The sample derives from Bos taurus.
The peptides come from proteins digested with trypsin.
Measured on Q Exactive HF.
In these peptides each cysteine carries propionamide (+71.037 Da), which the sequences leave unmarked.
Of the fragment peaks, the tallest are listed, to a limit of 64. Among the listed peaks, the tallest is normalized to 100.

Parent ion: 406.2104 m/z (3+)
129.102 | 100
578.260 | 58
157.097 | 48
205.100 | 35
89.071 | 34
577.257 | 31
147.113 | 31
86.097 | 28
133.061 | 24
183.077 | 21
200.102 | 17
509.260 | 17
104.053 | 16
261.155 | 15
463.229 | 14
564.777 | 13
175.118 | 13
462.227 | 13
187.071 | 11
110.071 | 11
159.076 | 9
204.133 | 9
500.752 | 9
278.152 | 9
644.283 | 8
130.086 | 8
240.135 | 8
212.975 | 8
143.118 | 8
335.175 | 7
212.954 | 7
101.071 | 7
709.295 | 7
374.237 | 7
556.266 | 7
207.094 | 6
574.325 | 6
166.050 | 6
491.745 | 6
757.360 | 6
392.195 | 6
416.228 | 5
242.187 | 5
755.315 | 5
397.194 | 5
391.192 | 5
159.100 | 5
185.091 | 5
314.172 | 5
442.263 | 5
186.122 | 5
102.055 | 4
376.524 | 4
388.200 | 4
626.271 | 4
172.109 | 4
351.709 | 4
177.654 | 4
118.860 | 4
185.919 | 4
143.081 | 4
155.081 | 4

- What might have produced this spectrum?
  AQGEEKAEIKN, high

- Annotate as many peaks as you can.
  86.10 imm. L/I, 101.07 imm. Q, 102.06 imm. E, 133.06 y1+, 172.11 a2+, 183.08 b2-NH3+, 200.10 b2+, 261.16 y2+, 314.17 internal AEI, 351.71 y6++, 374.24 y3+, 416.23 y7++, 442.26 internal KAEI, 500.75 y9-NH3++, 509.26 y9++, 564.78 y10-NH3++, 574.33 y5+, 626.27 b6-NH3+